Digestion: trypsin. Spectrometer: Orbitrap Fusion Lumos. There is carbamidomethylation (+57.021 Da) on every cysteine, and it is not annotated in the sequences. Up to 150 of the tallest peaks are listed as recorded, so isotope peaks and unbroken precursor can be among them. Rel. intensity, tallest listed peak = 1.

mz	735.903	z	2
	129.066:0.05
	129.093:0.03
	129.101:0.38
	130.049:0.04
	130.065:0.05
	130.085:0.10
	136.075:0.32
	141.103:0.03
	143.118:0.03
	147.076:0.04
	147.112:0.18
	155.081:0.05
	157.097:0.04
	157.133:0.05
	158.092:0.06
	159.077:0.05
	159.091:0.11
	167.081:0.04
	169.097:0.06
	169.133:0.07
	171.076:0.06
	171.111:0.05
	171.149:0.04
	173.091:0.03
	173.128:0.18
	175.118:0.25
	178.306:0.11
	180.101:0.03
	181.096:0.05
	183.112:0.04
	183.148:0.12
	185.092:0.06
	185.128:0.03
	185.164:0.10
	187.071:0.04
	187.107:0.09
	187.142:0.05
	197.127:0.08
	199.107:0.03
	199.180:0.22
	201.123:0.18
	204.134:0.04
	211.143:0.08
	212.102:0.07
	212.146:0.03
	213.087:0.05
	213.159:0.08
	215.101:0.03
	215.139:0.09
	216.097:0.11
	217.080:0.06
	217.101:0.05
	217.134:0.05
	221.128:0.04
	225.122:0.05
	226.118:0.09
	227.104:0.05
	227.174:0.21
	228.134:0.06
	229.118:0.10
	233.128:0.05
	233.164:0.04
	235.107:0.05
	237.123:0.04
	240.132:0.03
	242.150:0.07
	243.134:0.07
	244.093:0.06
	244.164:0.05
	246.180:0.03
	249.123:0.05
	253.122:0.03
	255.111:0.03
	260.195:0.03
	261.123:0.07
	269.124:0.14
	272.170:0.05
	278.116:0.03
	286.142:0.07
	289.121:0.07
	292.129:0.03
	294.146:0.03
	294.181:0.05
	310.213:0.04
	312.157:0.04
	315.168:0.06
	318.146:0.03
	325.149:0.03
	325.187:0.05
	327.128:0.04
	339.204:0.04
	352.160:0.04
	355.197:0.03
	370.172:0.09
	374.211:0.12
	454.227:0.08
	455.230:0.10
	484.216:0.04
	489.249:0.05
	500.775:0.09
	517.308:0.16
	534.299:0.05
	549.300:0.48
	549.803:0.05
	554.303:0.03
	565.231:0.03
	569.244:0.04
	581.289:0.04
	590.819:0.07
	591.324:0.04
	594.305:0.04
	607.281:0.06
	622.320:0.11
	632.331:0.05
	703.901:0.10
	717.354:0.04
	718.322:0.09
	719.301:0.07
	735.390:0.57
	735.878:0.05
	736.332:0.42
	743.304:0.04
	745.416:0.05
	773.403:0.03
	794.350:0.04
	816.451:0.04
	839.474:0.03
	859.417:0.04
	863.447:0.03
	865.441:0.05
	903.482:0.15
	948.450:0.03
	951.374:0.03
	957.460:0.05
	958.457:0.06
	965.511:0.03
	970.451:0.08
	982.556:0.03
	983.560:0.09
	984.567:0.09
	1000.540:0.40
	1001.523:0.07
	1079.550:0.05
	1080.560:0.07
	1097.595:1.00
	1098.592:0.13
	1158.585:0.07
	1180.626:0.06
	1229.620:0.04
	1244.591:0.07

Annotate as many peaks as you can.
y1 175.118; y4 517.308; y5 632.331; y6 745.416; y7 816.451; y8 903.482; y9 1000.540; y9 2+ 500.775; y10 1097.595; y10 2+ 549.300; b2 227.174; b3 374.211; b8 839.474; y1-NH3 158.092; y10-NH3 1080.560; y11-CH4SO 1180.626; b3-CH4SO 310.213; a2 199.180; prec-CH4SO 2+ 703.901; int(IM(+15.99)PP) 455.230; int(PPSALD) 581.289; y10 2+ iso1 549.803; y10 iso1 1098.592

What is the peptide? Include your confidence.
1. IIM(+15.99)PPSALDQLTR | confident, 99%

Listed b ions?
b2, b3 and b8.

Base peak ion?
You are looking at y10 at m/z 1097.595, which corresponds to the last 10 residues (PPSALDQLTR), charge 1+.

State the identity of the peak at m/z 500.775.
Ion: y9 2+. m/z: 500.775. Corresponds to the last 9 residues (PSALDQLTR), charge 2+.

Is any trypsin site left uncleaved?
No.